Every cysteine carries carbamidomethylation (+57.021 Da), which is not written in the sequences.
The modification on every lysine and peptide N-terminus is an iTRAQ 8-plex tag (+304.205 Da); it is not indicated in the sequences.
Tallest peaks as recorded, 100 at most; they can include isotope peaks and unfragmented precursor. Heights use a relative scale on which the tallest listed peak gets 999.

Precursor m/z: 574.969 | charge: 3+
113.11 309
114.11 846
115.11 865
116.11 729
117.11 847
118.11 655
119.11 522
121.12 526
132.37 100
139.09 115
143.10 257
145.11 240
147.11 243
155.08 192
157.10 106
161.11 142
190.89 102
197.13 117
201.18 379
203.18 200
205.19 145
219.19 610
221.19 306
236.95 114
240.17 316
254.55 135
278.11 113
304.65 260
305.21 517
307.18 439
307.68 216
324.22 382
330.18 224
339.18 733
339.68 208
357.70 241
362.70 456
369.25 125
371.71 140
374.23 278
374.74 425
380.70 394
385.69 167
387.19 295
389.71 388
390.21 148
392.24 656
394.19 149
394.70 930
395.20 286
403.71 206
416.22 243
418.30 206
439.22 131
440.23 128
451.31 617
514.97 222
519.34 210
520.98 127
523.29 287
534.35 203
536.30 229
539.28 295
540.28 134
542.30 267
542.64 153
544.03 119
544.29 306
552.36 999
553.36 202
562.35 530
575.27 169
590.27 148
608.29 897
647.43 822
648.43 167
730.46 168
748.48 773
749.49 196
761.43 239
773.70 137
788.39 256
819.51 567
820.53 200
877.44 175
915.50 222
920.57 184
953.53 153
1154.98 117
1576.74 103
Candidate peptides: unknown

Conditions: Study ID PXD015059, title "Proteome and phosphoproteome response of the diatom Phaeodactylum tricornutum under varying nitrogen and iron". The sample was taken from Phaeodactylum tricornutum. Experimental condition: material: cells; fraction: fraction 2. Instrument used: LTQ Orbitrap Velos. Fragment masses are of low resolution, good to about 0.5 m/z.